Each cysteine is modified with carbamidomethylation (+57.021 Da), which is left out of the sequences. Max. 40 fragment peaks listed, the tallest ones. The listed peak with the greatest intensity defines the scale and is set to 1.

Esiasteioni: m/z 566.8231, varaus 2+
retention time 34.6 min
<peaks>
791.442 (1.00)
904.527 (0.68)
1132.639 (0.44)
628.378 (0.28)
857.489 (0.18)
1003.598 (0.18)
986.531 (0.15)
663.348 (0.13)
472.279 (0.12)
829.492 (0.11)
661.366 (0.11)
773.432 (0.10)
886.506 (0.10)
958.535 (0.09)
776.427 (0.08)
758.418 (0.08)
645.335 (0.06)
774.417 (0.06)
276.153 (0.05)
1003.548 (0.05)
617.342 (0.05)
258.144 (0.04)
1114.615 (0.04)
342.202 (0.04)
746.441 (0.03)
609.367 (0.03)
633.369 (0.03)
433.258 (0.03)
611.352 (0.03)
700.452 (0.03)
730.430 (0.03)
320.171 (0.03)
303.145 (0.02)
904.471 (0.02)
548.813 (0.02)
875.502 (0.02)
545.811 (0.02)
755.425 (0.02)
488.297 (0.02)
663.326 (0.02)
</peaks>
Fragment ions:
276.153	y2
472.279	y4
628.378	y5
791.442	y6
904.527	y7
1003.598	y8
342.202	b3
661.366	b5
758.418	b6
857.489	b7
986.531	b8
258.144	y2-18
611.352	y5-17
773.432	y6-18
774.417	y6-17
633.369	a5
730.430	a6
829.492	a7
958.535	a8
1132.639	prec
320.171	internal-YR
433.258	internal-IYR
Call: (ac)-SVIYRPVEK
Probability correct: 0.99
Molecular formula: C52H85N13O15
Calculated monoisotopic mass: 1131.6288 Da
Precursor mass error: +2.5 ppm
Matched intensity: 83%
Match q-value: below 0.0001

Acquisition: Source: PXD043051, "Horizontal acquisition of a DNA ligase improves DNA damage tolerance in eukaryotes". Sample origin: Adineta vaga. The protein sample was treated with trypsin for digestion. Run on timsTOF Pro.